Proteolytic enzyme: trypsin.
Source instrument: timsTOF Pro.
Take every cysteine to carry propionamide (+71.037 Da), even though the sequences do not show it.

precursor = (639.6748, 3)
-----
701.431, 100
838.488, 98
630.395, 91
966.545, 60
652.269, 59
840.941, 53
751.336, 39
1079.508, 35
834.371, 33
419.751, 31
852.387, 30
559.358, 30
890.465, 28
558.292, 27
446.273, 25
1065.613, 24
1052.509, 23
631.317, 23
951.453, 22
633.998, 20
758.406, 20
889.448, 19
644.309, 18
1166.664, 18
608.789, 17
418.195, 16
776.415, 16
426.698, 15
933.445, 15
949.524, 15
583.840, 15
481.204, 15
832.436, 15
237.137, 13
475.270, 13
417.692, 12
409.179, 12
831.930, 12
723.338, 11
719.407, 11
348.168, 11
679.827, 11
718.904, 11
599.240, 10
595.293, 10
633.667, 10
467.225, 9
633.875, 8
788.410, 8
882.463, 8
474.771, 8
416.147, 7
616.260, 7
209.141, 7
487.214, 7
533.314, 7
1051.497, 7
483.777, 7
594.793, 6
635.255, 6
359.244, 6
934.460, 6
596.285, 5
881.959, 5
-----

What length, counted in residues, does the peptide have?
18 amino acid residues.

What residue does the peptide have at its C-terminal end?
Arginine, i.e. R.

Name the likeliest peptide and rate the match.
HVEDGNVTVQHAALSALR (near certain)

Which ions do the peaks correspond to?
209.141 = a2, 237.137 = b2, 348.168 = b3-H2O, 359.244 = y3, 417.692 = b8-H2O^2, 419.751 = y8^2, 426.698 = b8^2, 446.273 = y4, 467.225 = b9-H2O^2, 474.771 = y9-H2O^2, 475.270 = y9-NH3^2, 481.204 = b4, 483.777 = y9^2, 533.314 = y10^2, 559.358 = y5, 583.840 = y11^2, 608.789 = b11^2, 630.395 = y6, 633.667 = prec-H2O^3, 633.998 = prec-NH3^3, 644.309 = b12^2, 652.269 = b6, 679.827 = b13^2, 701.431 = y7, 718.904 = y14^2, 719.407 = y14^2 isotope, 723.338 = a7, 751.336 = b7, 776.415 = y15^2, 831.930 = y16-H2O^2, 832.436 = y16-NH3^2, 834.371 = b8-H2O, 838.488 = y8, 840.941 = y16^2, 852.387 = b8, 881.959 = y17-NH3^2, 882.463 = y17-NH3^2 isotope, 890.465 = y17^2, 933.445 = b9-H2O, 949.524 = y9-NH3, 951.453 = b9, 966.545 = y9, 1065.613 = y10, 1079.508 = b10, 1166.664 = y11
Another precursor seems to contribute: QVYMSLPQGEK (2+), giving 558.292 = y5, 758.406 = y7, 889.448 = y8, 1052.509 = y9